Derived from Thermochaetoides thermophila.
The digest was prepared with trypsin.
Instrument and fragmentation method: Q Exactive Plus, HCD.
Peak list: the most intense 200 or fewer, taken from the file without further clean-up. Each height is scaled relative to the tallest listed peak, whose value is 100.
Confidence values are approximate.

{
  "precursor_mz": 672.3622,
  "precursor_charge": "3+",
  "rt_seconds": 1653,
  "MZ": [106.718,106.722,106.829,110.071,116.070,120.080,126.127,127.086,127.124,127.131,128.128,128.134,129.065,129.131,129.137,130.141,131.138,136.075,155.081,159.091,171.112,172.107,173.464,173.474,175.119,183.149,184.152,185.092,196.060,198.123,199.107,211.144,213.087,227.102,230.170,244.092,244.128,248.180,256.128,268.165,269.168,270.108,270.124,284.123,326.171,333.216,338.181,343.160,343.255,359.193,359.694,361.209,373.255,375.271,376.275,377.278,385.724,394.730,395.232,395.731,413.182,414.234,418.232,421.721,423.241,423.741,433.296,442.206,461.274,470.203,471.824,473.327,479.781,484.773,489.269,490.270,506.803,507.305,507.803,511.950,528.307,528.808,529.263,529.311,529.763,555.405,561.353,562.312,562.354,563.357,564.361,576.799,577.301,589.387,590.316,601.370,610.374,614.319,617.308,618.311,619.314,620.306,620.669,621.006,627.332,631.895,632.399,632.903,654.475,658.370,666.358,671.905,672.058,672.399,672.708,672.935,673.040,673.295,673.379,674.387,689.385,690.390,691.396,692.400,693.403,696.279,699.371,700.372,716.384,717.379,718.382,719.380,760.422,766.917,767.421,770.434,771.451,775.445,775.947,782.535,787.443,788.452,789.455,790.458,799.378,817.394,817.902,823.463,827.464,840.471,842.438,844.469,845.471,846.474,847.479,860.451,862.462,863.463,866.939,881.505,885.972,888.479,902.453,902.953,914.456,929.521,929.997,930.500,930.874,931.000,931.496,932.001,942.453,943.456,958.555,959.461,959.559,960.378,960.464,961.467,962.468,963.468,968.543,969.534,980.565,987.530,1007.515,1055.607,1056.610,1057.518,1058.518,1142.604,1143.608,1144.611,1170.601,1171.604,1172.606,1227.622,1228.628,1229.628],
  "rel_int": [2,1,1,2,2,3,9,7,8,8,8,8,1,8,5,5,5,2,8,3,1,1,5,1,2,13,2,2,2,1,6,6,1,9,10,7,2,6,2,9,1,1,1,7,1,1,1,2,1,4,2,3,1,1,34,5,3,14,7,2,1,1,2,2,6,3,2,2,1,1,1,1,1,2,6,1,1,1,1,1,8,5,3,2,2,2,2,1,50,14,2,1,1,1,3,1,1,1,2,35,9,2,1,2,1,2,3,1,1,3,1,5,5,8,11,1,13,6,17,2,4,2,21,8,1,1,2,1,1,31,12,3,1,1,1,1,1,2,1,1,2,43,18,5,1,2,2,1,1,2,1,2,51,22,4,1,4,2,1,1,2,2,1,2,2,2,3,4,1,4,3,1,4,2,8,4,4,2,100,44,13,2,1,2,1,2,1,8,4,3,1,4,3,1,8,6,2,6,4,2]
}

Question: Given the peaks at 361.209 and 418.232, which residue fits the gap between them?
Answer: Delta = 57.023; match: glycine (G) (residue mass 57.021).

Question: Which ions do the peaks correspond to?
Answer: 376.28 [y1], 562.35 [y2], 691.40 [y3], 788.45 [y4], 394.73 [y4^2], 845.47 [y5], 423.24 [y5^2], 958.56 [y6], 479.78 [y6^2], 1055.61 [y7], 528.31 [y7^2], 361.21 [b1], 418.23 [b2], 489.27 [b3], 618.31 [b4], 717.38 [b5], 960.46 [b8], 1057.52 [b9], 1170.60 [b10], 1227.62 [b11], 770.43 [y4-H2O], 385.72 [y4-H2O^2], 827.46 [y5-H2O], 414.23 [y5-H2O^2], 942.45 [b8-H2O], 333.22 [a1], 461.27 [a3], 590.32 [a4], 689.39 [a5], 1142.60 [a10], 666.36 [prec-H2O^3], 127.09 [int. GP-CO], 129.07 [int. GA], 155.08 [int. GP], 171.11 [int. VA], 183.15 [int. PL-CO], 185.09 [int. DP-CO], 199.11 [int. PE-CO], 211.14 [int. PL], 213.09 [int. DP], 227.10 [int. PE], 244.09 [int. AGD], 268.17 [int. PLG], 270.11 [int. GDP], 284.12 [int. GPE], 326.17 [int. DPL], 343.16 [int. VAGD], 413.18 [int. PEW], 470.20 [int. GPEW], 159.09 [imm(W)], 230.17 [tag ion], 126.13 [reporter], 127.12 [reporter], 127.13 [reporter], 128.13 [reporter], 128.13 [reporter], 129.13 [reporter], 129.14 [reporter], 130.14 [reporter], 131.14 [reporter], 184.15 [int. PL-CO iso1], 269.17 [int. PLG iso1], 377.28 [y1 iso1], 395.23 [y4^2 iso1], 395.73 [y4^2 iso2], 423.74 [y5^2 iso1], 490.27 [b3 iso1], 528.81 [y7^2 iso1], 529.31 [y7^2 iso2], 563.36 [y2 iso1], 564.36 [y2 iso2], 619.31 [b4 iso1], 690.39 [a5 iso1], 692.40 [y3 iso1], 693.40 [y3 iso2], 718.38 [b5 iso1], 719.38 [b5 iso2], 789.46 [y4 iso1], 790.46 [y4 iso2], 846.47 [y5 iso1], 847.48 [y5 iso2], 943.46 [b8-H2O iso1], 959.56 [y6 iso1], 961.47 [b8 iso1], 962.47 [b8 iso2], 963.47 [b8 iso3], 1056.61 [y7 iso1], 1058.52 [b9 iso1], 1143.61 [a10 iso1], 1144.61 [a10 iso2], 1171.60 [b10 iso1], 1172.61 [b10 iso2], 1228.63 [b11 iso1], 1229.63 [b11 iso2]

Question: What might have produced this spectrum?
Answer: {"[+229.1629]-MGAEVAGDPLGPEWK[+229.1629]": 0.99}

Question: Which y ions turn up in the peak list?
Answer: y1, y2, y3, y4, y5, y6 and y7.

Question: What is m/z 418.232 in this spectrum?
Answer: The peak at m/z 418.232 is the ion b2, which here means the first 2 residues (MG), charge 1+.

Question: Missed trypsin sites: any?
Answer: Missed cleavages: none.

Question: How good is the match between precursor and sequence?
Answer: m/z (calc) = 672.3606; error = +2.4 ppm.